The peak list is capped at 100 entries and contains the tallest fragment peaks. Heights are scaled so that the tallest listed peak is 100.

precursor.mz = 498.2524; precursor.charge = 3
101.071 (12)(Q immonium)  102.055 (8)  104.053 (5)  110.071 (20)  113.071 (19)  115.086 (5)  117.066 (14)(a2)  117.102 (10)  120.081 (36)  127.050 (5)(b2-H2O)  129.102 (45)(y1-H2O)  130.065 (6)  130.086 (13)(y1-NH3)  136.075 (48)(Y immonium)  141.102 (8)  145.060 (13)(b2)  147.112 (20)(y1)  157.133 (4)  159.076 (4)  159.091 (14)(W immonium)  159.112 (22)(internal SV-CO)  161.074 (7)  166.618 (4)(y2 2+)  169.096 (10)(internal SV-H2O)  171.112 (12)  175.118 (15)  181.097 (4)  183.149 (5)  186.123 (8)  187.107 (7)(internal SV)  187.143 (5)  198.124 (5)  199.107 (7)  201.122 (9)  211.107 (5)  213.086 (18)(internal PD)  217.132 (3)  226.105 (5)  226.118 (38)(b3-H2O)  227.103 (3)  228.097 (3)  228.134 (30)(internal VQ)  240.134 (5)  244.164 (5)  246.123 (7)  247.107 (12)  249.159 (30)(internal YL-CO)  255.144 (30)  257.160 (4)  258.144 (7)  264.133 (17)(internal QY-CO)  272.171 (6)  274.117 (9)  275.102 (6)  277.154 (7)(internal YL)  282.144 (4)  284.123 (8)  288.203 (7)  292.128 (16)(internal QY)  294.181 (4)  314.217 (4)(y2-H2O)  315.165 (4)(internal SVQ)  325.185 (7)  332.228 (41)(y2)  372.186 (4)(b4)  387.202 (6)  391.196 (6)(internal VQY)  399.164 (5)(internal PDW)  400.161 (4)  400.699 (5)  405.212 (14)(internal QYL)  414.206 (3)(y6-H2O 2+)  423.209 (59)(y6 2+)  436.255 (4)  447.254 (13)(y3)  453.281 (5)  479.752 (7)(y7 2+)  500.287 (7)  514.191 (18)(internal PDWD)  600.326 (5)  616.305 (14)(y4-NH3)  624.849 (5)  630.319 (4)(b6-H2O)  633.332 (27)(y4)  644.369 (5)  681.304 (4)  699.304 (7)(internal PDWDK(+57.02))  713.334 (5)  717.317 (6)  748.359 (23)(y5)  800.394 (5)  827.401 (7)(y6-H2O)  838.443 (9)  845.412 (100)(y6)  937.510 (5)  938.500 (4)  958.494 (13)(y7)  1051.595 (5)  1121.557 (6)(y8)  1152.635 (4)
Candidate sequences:
* GSVQYLPDWDK(+57.02)K (0.90)
PTMs: carbamidomethylation on K11; Monoisotopic mass: 1491.7358 Da; Backbone bonds with an ion: 9 of 11; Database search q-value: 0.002; Neutral mass: 1491.735 Da; Order taken from the database: G1-S2, V3-Q4

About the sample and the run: The digesting enzyme was trypsin. Note that the instrument was Q Exactive HF-X.